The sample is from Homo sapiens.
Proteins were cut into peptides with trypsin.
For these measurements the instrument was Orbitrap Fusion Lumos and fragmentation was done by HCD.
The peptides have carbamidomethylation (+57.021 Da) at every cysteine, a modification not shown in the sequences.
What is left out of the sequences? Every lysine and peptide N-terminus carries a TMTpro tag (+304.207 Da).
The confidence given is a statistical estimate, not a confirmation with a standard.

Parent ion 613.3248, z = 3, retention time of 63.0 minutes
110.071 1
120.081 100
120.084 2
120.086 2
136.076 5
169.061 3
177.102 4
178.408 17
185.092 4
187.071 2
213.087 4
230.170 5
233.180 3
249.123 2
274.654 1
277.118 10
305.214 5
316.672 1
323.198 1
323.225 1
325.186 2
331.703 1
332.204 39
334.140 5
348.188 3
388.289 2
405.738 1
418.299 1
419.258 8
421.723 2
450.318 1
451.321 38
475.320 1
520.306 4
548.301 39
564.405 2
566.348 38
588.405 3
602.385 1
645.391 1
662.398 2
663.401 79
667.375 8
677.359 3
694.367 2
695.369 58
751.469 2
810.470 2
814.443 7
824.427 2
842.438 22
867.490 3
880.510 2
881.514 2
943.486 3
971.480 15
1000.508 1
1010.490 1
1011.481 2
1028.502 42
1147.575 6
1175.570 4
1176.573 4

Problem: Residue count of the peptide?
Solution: 10 amino acid residues.

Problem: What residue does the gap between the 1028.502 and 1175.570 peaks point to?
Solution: Here the gap is 147.068, a match for phenylalanine (F) with its residue mass of 147.068.

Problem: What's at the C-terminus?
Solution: It is lysine (K).

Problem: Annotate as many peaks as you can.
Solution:
| m/z | ion |
|---|---|
| 451.32 | y1 +K |
| 566.35 | y2 +D |
| 663.40 | y3 +P |
| 332.20 | y3^2 |
| 810.47 | y4 +F |
| 405.74 | y4^2 |
| 867.49 | y5 +G |
| 419.26 | b1 +N |
| 548.30 | b2 +E |
| 695.37 | b3 +F |
| 842.44 | b4 +F |
| 971.48 | b5 +E |
| 1028.50 | b6 +G |
| 1175.57 | b7 +F |
| 645.39 | y3-H2O |
| 323.20 | y3-H2O^2 |
| 677.36 | b3-H2O |
| 824.43 | b4-H2O |
| 1010.49 | b6-H2O |
| 1011.48 | b6-NH3 |
| 520.31 | a2 |
| 667.38 | a3 |
| 814.44 | a4 |
| 943.49 | a5 |
| 1000.51 | a6 |
| 1147.58 | a7 |
| 169.06 | internal-EG-H2O |
| 185.09 | internal-PD-CO |
| 187.07 | internal-EG |
| 213.09 | internal-PD |
| 249.12 | internal-EF-CO |
| 277.12 | internal-EF |
| 334.14 | internal-FEG |
| 120.08 | imm(F) |
| 305.21 | intact tag |
| 1176.57 | b7 iso1 |

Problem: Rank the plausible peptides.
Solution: NEFFEGFPDK, probability 99%

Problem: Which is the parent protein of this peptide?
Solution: Protein S100-A4 (S100A4, P26447), residues 87 to 96.